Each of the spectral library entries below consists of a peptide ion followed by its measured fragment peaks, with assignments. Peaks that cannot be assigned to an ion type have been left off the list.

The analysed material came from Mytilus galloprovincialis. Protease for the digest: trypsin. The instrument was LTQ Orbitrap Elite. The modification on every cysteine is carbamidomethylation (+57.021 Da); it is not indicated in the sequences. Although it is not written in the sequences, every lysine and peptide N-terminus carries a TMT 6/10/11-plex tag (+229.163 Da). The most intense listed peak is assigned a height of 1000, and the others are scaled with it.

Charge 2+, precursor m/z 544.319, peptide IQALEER
-----
230.170; 1000 cleaved tag
175.119; 614 y1
471.313; 565 b2
542.350; 556 b3
304.162; 487 y2
784.477; 410 b5
655.434; 365 b4
745.386; 299 y6
315.259; 235 a1
343.254; 228 b1
158.093; 175 y1-17
102.055; 137 E immonium
514.358; 118 a3
728.364; 115 y6-17
627.439; 113 a4
287.135; 104 y2-17
313.188; 97 int QAL
-----
Posterior probability: 99%

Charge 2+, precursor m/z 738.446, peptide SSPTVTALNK
-----
230.171; 1000 cleaved tag
775.488; 372 y5
1072.657; 354 y8
873.486; 327 b7
802.454; 306 b6
317.203; 269 b1
490.320; 254 y2
602.336; 224 b4
701.404; 221 b5
376.277; 220 y1
603.403; 217 y3
404.235; 210 b2
376.241; 209 a2
674.440; 207 y4
986.565; 199 b8
673.408; 190 a5
1100.611; 168 b9
874.554; 161 y6
1475.884; 138 precursor
1159.677; 121 y9
289.208; 89 a1
975.606; 86 y7
855.472; 83 b7-18
574.340; 59 a4
-----
Posterior probability: 99%

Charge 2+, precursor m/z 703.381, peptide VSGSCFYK
-----
230.171; 1000 cleaved tag
1077.522; 269 y7
301.244; 234 a1
720.356; 221 b5
376.277; 216 y1
329.240; 147 b1
867.426; 136 b6
539.340; 129 y2
692.360; 125 a5
846.434; 121 y4
560.324; 93 b4
416.270; 92 b2
686.405; 65 y3
990.490; 63 y6
473.291; 59 b3
532.330; 49 a4
136.076; 49 Y immonium
933.466; 43 y5
-----
Posterior probability: 99%